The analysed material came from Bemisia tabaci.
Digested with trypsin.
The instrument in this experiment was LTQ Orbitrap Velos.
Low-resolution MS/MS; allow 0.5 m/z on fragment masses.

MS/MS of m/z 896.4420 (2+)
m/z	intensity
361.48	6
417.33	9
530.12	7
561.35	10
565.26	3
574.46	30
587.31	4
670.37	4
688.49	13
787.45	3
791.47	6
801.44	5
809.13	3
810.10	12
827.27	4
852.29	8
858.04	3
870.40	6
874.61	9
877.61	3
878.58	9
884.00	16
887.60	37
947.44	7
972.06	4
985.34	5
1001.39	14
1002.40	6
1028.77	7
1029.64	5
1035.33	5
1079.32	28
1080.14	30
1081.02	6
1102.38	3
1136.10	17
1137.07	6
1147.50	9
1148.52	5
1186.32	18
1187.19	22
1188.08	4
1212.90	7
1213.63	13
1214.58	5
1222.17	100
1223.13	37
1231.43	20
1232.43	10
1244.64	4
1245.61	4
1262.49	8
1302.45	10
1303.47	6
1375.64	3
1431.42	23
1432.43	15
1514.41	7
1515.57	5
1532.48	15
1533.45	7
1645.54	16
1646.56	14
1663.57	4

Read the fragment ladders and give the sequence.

Precursor m/z 896.4420, charge 2+, neutral mass 1790.869 Da.

y ions: C-terminus first, starting mass water plus a proton (19.018):
y(n) 561.35: +542.33 = a gap of unknown composition
y(n) 791.47: +230.12 = maybe D + D, or E + T, or M + V; order not shown
y(n) 947.44: +155.97 = R
y(n) 1147.50: +200.06 = maybe A + E, or L/I + S, or T + V; order not shown
y(n) 1262.49: +114.99 = D
y(n) 1375.64: +113.15 = L/I
Difference between MH+ and the last y ion: 416.24 = a gap of unknown composition

b ions, from the N-terminus, starting at a proton (1.007):
b(n) 530.12: +529.11 = a gap of unknown composition
b(n) 1001.39: +471.27 = a gap of unknown composition
b(n) 1102.38: +100.99 = T
b(n) 1231.43: +129.05 = E
b(n) 1302.45: +71.02 = A
b(n) 1431.42: +128.97 = E
b(n) 1532.48: +101.06 = T
b(n) 1645.54: +113.06 = L/I
What is left from the last b ion to MH+ less water: 128.33 = K/Q

Result: <416.24>LD<200.06>RTEAETL(K/Q), incomplete where a mass is shown. Mass does not tell L from I, so L stands for either.

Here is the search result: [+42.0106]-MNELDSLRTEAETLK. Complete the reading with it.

The gap of 416.24 is [+42.0106]-MNE, calculated 416.137.
The gap of 200.06 is SL, calculated 200.116.
Peptide mass: 1790.872 Da (calculated).

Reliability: almost certain
Identified fragments:
530.12: b4
561.35: y5
574.46: y10++
688.49: y12++
791.47: y7
810.10: y14++
827.27: b7-H2O
887.60: precursor-H2O++
947.44: y8
1001.39: b8
1002.40: b8 isotope
1102.38: b9
1147.50: y10
1148.52: y10 isotope
1231.43: b10
1232.43: b10 isotope
1244.64: y11-H2O
1262.49: y11
1302.45: b11
1303.47: b11 isotope
1375.64: y12
1431.42: b12
1432.43: b12 isotope
1514.41: b13-H2O
1532.48: b13
1533.45: b13 isotope
1645.54: b14
1646.56: b14 isotope